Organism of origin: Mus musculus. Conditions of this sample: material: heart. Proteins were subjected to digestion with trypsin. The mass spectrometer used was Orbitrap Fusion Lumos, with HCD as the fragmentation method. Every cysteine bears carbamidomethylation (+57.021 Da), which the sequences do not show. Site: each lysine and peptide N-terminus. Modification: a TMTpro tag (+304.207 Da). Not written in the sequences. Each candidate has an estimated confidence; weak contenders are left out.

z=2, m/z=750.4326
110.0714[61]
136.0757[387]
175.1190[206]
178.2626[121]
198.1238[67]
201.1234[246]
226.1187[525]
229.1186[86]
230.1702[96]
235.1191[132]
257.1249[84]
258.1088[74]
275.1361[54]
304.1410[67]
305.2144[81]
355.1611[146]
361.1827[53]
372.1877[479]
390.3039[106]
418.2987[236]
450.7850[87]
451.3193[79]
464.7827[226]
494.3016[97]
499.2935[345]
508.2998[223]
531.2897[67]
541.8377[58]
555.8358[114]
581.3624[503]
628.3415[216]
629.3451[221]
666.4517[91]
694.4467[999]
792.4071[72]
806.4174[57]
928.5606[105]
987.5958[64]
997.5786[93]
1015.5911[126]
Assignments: {"imm. H": 110.0714, "imm. Y": 136.0757, "PQ-CO internal": 198.1238, "SL internal": 201.1234, "PQ internal": 226.1187, "PH internal": 235.1191, "y2-H2O": 257.1249, "y2-NH3": 258.1088, "y2": 275.1361, "intact tag": 305.2144, "y3-NH3": 355.1611, "y3": 372.1877, "a1": 390.3039, "b1": 418.2987, "b5 2+": 464.7827, "b6-H2O 2+": 499.2935, "b6 2+": 508.2998, "b7-H2O 2+": 555.8358, "b2": 581.3624, "a3": 666.4517, "b3": 694.4467, "y7": 806.4174, "b5": 928.5606, "a6": 987.5958, "b6-H2O": 997.5786, "b6": 1015.5911}
Leading candidate: IYLPHSLPQQ
Confidence: very strong
PTMs: only the fixed ones; Formula: C64[13C]7H111N15[15N]2O18; Calculated monoisotopic mass: 1498.8469 Da; Precursor mass error: +2.5 ppm; Share of listed intensity explained: 79%; Neutral mass: 1498.851 Da